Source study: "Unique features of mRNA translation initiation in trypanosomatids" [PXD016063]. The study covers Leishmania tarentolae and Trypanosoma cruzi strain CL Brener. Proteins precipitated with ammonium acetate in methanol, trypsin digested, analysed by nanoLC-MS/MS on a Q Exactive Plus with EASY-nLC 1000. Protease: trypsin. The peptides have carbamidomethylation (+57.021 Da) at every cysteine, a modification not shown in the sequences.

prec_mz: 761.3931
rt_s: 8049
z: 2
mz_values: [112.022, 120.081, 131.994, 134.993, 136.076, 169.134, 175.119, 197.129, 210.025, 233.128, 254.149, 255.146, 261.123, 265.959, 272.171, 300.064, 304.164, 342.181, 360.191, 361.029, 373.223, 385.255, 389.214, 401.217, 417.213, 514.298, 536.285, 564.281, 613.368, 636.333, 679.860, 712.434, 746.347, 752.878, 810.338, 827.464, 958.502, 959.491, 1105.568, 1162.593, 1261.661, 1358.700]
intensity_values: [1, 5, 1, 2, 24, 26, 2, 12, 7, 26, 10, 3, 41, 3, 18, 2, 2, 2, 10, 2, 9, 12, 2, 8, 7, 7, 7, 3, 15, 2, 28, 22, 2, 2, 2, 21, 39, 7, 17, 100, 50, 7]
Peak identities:
y1 +R	175.119
y2 +P	272.171
y3 +I	385.255
y4 +E	514.298
y5 +V	613.368
y6 +V	712.434
y7 +D	827.464
y8 +M	958.502
y9 +F	1105.568
y10 +G	1162.593
y11 +V	1261.661
y12 2+ +P	679.860
b2 +YP	261.123
b3 +V	360.191
b4 +G	417.213
b5 +F	564.281
y2-NH3	255.146
b3-H2O	342.181
a2	233.128
a5	536.285
precursor-NH3 2+	752.878
int(PV-CO)	169.134
int(PV)	197.129
int(PVG)	254.149
int(VGF)	304.164
int(PVGF)	401.217
immonium F	120.081
immonium Y	136.076
Candidate peptides:
#1 YPVGFMDVVEIPR, 0.99
Mods: none; Formula: C71H108N16O19S; Calculated monoisotopic mass: 1520.7697 Da; Cleavages seen: 12 of 12; Protein match: 40S ribosomal protein S4 (Tc00.1047053509683.117, Q4D5P4); Protein positions: 79-91; Organism: Trypanosoma cruzi; Observed mass: 1520.772 Da